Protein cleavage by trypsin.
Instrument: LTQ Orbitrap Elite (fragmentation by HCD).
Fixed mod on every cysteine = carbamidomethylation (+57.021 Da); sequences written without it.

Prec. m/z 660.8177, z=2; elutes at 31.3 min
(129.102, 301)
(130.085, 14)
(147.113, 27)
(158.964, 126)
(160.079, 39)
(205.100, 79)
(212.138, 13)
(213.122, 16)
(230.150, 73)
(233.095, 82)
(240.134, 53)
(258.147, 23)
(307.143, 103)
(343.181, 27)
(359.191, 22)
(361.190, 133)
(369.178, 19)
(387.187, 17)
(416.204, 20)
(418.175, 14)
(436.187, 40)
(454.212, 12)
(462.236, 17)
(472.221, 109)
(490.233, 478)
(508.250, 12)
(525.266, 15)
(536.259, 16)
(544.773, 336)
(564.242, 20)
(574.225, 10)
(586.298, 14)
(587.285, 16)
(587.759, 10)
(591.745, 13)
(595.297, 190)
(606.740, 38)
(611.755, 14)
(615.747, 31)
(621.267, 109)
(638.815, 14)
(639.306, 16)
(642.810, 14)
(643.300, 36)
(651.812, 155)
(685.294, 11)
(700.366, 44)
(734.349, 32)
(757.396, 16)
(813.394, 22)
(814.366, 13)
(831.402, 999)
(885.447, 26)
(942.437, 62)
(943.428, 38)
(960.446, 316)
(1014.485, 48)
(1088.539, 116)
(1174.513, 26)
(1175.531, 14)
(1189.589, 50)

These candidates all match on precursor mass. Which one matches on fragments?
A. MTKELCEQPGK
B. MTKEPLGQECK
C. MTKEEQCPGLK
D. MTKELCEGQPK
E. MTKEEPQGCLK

B: MTKEPLGQECK.

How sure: very strong, 99%
Peak identities:
| m/z | ion |
|---|---|
| 129.102 | y1-18 |
| 130.085 | y1-17 |
| 147.113 | y1 |
| 205.100 | a2 |
| 212.138 | internal-TK-18 |
| 230.150 | internal-TK |
| 233.095 | b2 |
| 240.134 | internal-KE-18 |
| 258.147 | internal-KE |
| 307.143 | y2 |
| 343.181 | b3-18 |
| 359.191 | internal-TKE |
| 361.190 | b3 |
| 416.204 | y7^2+ |
| 418.175 | y3-18 |
| 436.187 | y3 |
| 462.236 | a4 |
| 472.221 | b4-18 |
| 490.233 | b4 |
| 525.266 | internal-PLGQE |
| 536.259 | y9-17^2+ |
| 544.773 | y9^2+ |
| 564.242 | y4 |
| 587.285 | b5 |
| 587.759 | b10^2+ |
| 595.297 | y10^2+ |
| 621.267 | y5 |
| 651.812 | prec-18^2+ |
| 685.294 | internal-PLGQEC |
| 700.366 | b6 |
| 734.349 | y6 |
| 757.396 | b7 |
| 813.394 | y7-18 |
| 831.402 | y7 |
| 885.447 | b8 |
| 942.437 | y8-18 |
| 960.446 | y8 |
| 1014.485 | b9 |
| 1088.539 | y9 |
| 1174.513 | b10 |
| 1189.589 | y10 |